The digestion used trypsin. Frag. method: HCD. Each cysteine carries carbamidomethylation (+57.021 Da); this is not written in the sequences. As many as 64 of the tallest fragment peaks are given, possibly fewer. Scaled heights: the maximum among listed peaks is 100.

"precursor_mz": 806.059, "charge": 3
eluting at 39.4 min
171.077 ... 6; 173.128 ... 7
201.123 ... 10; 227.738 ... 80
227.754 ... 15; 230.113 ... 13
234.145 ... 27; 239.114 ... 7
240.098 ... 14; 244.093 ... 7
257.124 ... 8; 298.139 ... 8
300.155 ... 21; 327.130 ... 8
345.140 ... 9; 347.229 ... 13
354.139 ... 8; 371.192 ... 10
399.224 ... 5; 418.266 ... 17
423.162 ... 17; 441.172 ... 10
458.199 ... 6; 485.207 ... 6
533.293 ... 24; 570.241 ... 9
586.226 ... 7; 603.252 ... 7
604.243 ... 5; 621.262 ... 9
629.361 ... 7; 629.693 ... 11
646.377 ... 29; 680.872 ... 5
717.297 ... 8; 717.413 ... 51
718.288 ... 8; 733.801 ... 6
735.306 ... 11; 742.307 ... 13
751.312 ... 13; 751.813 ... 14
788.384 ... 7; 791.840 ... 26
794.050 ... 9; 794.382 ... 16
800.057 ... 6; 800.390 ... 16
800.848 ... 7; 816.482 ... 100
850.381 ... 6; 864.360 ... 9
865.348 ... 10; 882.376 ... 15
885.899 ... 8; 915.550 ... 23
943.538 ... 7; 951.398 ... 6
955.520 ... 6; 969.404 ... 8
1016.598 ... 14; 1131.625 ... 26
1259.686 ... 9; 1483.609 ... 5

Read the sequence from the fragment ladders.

Precursor m/z 806.059 at 3+ works out to 2415.155 Da neutral mass.

y ladder as read from the C-terminus, with water plus a proton (19.018) as the base:
y2 234.145: +215.127 = maybe K + S; order not shown
y3 347.229: +113.084 = L/I
y4 418.266: +71.037 = A
y5 533.293: +115.027 = D
y6 646.377: +113.084 = L/I
y7 717.413: +71.036 = A
y8 816.482: +99.069 = V
y9 915.550: +99.068 = V
y10 1016.598: +101.048 = T
y11 1131.625: +115.027 = D
y12 1259.686: +128.061 = Q
Beyond the last y ion, up to the whole peptide (MH+): 1156.48 = a gap, not read here

We read the b series from the N-terminus, starting from a proton (1.007):
b2 257.124: +256.117 = possibly Q + Q
b4 458.199: +201.075 = maybe N + S; order not shown
b5 621.262: +163.063 = Y
b ion 735.306: +114.044 = possibly N, or G + G
b ion 882.376: +147.070 = F
b ion 969.404: +87.028 = S

Given the precursor mass, the b ion at 969.404 and the y ion at 1259.686 break bonds that are 188.08 apart: maybe G + M, or S + T; order not shown

These steps get as far as <256.117><201.075>Y<114.044>FS<188.08>QDTVVALDAL<215.127>, leaving the gaps open. Mass does not tell L from I, so L stands for either.

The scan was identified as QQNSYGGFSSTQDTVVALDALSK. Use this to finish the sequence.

- QQ: calculated 256.117, observed 256.117
- NS: calculated 201.075, observed 201.075
- GG: calculated 114.043, observed 114.044
- ST: calculated 188.080, observed 188.08
- SK: calculated 215.127, observed 215.127
Total: 2415.155 Da calculated, 2415.155 Da from the precursor.

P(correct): 99%
Peak identities: y2 at 234.145, y3 at 347.229, y4 at 418.266, y5 at 533.293, y6 at 646.377, y7 at 717.413, y8 at 816.482, y9 at 915.550, y10 at 1016.598, y11 at 1131.625, y12 at 1259.686, y13++ at 680.872, b2 at 257.124, b4 at 458.199, b5 at 621.262, b7 at 735.306, b8 at 882.376, b9 at 969.404, y4-NH3++ at 201.123, b2-H2O at 239.114, b2-NH3 at 240.098, b3-NH3 at 354.139, b4-NH3 at 441.172, b5-H2O at 603.252, b7-H2O at 717.297, b8-H2O at 864.360, b8-NH3 at 865.348, b9-H2O at 951.398, b14-H2O at 1483.609, precursor-H2O+++ at 800.057, precursor-NH3+++ at 800.390, int(TQ) at 230.113, int(QD) at 244.093, int(ALD) at 300.155, int(TQD-H2O) at 327.130, int(TQD) at 345.140, int(ALDA) at 371.192, int(VALD) at 399.224